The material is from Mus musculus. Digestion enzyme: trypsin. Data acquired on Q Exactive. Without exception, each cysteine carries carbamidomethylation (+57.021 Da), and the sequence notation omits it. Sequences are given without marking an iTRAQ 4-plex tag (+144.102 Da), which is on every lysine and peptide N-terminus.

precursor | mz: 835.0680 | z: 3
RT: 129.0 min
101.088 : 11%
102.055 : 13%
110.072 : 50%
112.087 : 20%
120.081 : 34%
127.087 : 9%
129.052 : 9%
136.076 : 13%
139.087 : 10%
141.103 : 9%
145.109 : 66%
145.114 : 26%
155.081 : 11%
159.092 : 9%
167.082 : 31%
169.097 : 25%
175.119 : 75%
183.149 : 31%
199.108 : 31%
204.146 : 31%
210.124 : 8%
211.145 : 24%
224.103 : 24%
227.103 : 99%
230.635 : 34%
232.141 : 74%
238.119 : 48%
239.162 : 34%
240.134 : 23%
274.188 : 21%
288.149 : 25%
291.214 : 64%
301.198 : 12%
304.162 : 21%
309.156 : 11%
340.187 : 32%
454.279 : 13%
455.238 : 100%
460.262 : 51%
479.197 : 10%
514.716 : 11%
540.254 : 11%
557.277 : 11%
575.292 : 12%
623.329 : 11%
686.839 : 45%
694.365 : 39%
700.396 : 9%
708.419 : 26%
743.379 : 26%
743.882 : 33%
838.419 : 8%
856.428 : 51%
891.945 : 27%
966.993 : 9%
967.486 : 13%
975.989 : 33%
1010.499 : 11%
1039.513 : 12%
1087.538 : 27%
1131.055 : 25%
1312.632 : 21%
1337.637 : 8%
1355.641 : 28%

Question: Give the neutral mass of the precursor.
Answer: The neutral mass is 2502.182 Da, from (m/z − 1.00728) × 3.

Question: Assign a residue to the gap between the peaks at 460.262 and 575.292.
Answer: Delta = 115.030; match: aspartate (D) (residue mass 115.027).

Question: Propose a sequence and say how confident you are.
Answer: SPGS[+79.9663]PAAPELPIETELDDRER (0.99)

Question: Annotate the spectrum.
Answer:
E immonium: 102.06
R-NH3 immonium: 112.09
int. PG-CO: 127.09
int. PA-CO: 141.10
cleaved tag: 145.11
int. PG: 155.08
int. PA: 169.10
y1+: 175.12
int. LP-CO: 183.15
int. PE-CO: 199.11
a1+: 204.15
int. LP: 211.15
int. PE: 227.10
y3++: 230.64
b1+: 232.14
int. PAA: 240.13
y4++: 288.15
a2+: 301.20
y2+: 304.16
int. PEL: 340.19
b4-H3PO4+: 455.24
y3+: 460.26
y4-H2O+: 557.28
y4+: 575.29
b6-H3PO4+: 623.33
y11++: 686.84
b7-H3PO4+: 694.37
y12++: 743.38
y12++ isotope: 743.88
y14++: 856.43
y15++: 891.95
y17-H2O++: 966.99
y17-NH3++: 967.49
y17++: 975.99
y18-H3PO4++: 1010.50
y20-H3PO4++: 1087.54
y11-NH3+: 1355.64

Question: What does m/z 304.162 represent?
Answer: m/z 304.162 is identified as y2+, representing the last 2 residues (ER), charge 1+.

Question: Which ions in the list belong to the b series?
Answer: b1.